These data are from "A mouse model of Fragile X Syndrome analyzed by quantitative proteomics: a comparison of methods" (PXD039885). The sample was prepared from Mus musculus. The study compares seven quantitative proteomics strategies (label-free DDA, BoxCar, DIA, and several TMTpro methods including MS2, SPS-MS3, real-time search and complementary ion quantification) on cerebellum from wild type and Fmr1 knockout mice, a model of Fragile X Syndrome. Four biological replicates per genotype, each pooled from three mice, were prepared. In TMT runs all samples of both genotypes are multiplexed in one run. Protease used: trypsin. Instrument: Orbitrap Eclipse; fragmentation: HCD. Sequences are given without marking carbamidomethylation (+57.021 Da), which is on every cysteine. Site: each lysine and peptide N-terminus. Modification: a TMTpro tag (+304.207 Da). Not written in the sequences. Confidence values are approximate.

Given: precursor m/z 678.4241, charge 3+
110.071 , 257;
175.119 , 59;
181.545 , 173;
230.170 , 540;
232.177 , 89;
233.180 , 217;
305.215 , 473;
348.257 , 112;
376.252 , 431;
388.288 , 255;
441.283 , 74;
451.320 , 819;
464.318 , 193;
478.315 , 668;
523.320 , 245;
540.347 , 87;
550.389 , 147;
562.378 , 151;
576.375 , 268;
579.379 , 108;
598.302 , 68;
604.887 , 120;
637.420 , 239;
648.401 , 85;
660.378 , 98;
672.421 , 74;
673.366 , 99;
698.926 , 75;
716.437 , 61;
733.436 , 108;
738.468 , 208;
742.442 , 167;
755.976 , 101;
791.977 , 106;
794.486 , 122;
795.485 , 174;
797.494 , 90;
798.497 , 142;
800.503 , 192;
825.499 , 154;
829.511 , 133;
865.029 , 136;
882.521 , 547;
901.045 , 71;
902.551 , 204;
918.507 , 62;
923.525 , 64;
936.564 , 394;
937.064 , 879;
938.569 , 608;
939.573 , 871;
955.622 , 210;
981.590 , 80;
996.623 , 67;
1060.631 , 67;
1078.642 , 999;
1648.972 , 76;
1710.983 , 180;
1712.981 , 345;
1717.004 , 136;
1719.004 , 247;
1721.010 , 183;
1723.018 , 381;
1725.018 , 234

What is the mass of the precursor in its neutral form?
It comes to 2032.250 Da, via (m/z − 1.00728) × 3.

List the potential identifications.
AFKPVGSTSVK, 99%

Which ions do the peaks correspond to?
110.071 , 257 unassigned;
175.119 , 59 unassigned;
181.545 , 173 unassigned;
230.170 , 540 unassigned;
232.177 , 89 unassigned;
233.180 , 217 unassigned;
305.215 , 473 whole tag;
348.257 , 112 a1+;
376.252 , 431 b1+;
388.288 , 255 unassigned;
441.283 , 74 unassigned;
451.320 , 819 y1+;
464.318 , 193 unassigned;
478.315 , 668 b3++;
523.320 , 245 b2+;
540.347 , 87 unassigned;
550.389 , 147 y2+;
562.378 , 151 unassigned;
576.375 , 268 b5++;
579.379 , 108 unassigned;
598.302 , 68 unassigned;
604.887 , 120 b6++;
637.420 , 239 y3+;
648.401 , 85 b7++;
660.378 , 98 unassigned;
672.421 , 74 precursor-H2O+++;
673.366 , 99 unassigned;
698.926 , 75 b8++;
716.437 , 61 unassigned;
733.436 , 108 b9-H2O++;
738.468 , 208 y4+;
742.442 , 167 b9++;
755.976 , 101 y9++;
791.977 , 106 b10++;
794.486 , 122 unassigned;
795.485 , 174 unassigned;
797.494 , 90 unassigned;
798.497 , 142 unassigned;
800.503 , 192 unassigned;
825.499 , 154 y5+;
829.511 , 133 y10++;
865.029 , 136 unassigned;
882.521 , 547 y6+;
901.045 , 71 unassigned;
902.551 , 204 unassigned;
918.507 , 62 unassigned;
923.525 , 64 unassigned;
936.564 , 394 unassigned;
937.064 , 879 unassigned;
938.569 , 608 unassigned;
939.573 , 871 unassigned;
955.622 , 210 b3+;
981.590 , 80 y7+;
996.623 , 67 unassigned;
1060.631 , 67 y8-H2O+;
1078.642 , 999 y8+;
1648.972 , 76 unassigned;
1710.983 , 180 unassigned;
1712.981 , 345 unassigned;
1717.004 , 136 unassigned;
1719.004 , 247 unassigned;
1721.010 , 183 unassigned;
1723.018 , 381 unassigned;
1725.018 , 234 unassigned